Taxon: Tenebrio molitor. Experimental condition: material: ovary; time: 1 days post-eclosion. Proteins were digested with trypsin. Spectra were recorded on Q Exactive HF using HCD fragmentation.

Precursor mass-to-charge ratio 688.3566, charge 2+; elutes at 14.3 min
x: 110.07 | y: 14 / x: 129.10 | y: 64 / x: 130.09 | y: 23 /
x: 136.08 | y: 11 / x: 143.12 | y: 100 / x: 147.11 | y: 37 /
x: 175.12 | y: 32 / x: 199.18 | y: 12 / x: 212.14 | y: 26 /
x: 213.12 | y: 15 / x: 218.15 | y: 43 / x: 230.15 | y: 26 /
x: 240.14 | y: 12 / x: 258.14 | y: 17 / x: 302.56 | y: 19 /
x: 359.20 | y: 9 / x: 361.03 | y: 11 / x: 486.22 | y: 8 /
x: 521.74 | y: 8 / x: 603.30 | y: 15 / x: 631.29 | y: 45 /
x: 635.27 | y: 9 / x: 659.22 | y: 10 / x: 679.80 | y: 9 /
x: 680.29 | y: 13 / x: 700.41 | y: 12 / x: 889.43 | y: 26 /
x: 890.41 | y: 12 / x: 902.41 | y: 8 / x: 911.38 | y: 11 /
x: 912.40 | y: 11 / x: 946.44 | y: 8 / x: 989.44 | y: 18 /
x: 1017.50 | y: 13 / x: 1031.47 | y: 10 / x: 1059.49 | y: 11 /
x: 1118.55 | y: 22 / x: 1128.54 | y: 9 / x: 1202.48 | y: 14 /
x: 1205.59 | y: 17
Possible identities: {"[Carbamidomethyl]-LSTKEENEAVAK": "85%", "another sequence or form": "15%"}
Modified residues: carbamidomethylation on the N-terminus
Elemental formula: C57H98N16O23
Calculated monoisotopic mass: 1374.6991 Da
Precursor error: -0.3 ppm
Matched intensity: 55%
Bonds covered: 7 of 11
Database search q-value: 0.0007
Precursor neutral mass: 1374.699 Da
Interpreted peaks:
129.10 y1-H2O
130.09 y1-NH3
143.12 a1
147.11 y1
218.15 y2
230.15 a2
240.14 b2-H2O
258.14 b2
359.20 b3
486.22 b8-NH3++
521.74 b9-NH3++
603.30 y11++
889.43 y8
1059.49 b9
1118.55 y10
1205.59 y11